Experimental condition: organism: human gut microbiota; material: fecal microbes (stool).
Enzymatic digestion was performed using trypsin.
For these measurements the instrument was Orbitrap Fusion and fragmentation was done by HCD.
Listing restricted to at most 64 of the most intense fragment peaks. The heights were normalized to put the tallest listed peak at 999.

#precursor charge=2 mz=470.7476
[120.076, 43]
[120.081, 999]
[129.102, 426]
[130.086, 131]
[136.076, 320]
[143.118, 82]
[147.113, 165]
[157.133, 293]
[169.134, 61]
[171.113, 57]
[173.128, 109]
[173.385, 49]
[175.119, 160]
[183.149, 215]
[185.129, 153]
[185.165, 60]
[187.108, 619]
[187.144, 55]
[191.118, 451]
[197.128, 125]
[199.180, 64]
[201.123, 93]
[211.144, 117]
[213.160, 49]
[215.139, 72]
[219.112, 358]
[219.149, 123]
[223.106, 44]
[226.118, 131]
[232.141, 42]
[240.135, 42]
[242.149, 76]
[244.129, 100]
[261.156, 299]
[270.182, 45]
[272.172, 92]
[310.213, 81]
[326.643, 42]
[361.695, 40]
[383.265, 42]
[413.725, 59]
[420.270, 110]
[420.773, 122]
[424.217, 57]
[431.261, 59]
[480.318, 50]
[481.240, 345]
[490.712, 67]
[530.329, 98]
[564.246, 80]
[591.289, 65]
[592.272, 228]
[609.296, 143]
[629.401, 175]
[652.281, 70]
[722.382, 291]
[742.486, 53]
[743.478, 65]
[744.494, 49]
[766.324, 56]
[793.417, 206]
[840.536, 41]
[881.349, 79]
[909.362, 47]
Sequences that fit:
1. FAIQGYNK: 99%
PTMs: none
Formula: C44H65N11O12
Monoisotopic mass: 939.4814 Da
Precursor error: -0.8 ppm
Intensity explained: 56%
Order not shown by the fragments: none
Annotated peaks: 120.08 -> imm(F), 191.12 -> a2, 129.10 -> y1-H2O, 219.11 -> b2, 481.24 -> y4, 136.08 -> imm(Y), 261.16 -> y2, 157.13 -> internal AI-CO, 722.38 -> y6, 592.27 -> y5-NH3, 793.42 -> y7, 147.11 -> y1, 185.13 -> internal AI, 609.30 -> y5, 130.09 -> y1-NH3, 244.13 -> y2-NH3, 242.15 -> internal IQ, 424.22 -> y3, 361.70 -> y6++